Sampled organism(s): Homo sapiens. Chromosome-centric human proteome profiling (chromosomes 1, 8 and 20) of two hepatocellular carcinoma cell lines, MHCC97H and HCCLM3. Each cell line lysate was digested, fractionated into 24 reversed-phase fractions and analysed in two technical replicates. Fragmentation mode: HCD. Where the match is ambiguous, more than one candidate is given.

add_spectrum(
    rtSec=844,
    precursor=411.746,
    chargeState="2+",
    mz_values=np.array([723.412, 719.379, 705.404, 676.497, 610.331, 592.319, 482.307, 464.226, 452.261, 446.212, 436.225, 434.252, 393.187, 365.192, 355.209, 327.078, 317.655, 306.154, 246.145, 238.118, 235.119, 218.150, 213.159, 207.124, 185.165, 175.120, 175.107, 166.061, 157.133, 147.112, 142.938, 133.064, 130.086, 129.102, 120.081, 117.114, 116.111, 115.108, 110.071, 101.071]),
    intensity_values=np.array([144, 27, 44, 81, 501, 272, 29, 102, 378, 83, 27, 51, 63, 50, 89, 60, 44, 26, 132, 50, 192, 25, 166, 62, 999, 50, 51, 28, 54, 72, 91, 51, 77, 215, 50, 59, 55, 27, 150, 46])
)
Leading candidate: VIGTPHAK
Est. probability: 0.99
Mods: none
Elemental formula: C37H63N11O10
Intensity explained: 74%
Backbone bonds with an ion: 6 of 7
Source protein: Nucleolus and neural progenitor protein (NEPRO, Q6NW34)
Protein's organism: Homo sapiens
Order taken from the database: G3-T4
Fragment matches: 185.165: a2+; 610.331: y6+; 452.261: y4+; 592.319: y6-H2O+; 129.102: y1-H2O+; 235.119: internal PH; 213.159: b2+; 110.071: Imm-H; 723.412: y7+; 355.209: y3+; 130.086: y1-NH3+; 147.112: y1+; 393.187: internal GTPH; 207.124: internal PH-CO; 434.252: y4-H2O+; 705.404: y7-H2O+; 306.154: internal PHA; 218.150: y2+